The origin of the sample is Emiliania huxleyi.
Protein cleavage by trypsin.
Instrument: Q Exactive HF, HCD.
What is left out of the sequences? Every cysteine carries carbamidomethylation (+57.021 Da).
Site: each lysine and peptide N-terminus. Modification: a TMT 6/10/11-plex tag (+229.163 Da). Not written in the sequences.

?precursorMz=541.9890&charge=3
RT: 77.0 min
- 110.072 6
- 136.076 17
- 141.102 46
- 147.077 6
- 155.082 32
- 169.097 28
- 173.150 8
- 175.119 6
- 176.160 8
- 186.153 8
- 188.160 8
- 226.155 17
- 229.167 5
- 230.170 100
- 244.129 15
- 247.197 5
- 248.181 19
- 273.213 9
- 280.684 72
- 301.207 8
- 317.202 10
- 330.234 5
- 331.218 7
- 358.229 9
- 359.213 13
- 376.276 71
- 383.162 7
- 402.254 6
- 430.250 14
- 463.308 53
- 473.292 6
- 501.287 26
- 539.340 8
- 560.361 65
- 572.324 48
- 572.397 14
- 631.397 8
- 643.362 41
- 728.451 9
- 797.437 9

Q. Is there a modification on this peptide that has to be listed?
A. None to report.

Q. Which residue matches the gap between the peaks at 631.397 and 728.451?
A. The difference is 97.054, which corresponds to proline (P), residue mass 97.053.

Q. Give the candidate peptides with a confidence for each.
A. EAAAAPGVPAPSK (prob. 0.99)

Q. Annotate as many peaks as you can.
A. int. AP-CO 141.102, int. PG 155.082, int. AP 169.097, cleaved tag 230.170, y3++ 280.684, a1 331.218, b1 359.213, y1 376.276, a2 402.254, b2 430.250, y2 463.308, a3 473.292, b3 501.287, y3 560.361, b4 572.324, y4 631.397, b5 643.362, y5 728.451, b7 797.437

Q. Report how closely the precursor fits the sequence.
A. The calculated value is m/z 541.9872, and the resulting error is +3.3 ppm.

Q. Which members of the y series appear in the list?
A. y1, y2, y3, y4 and y5.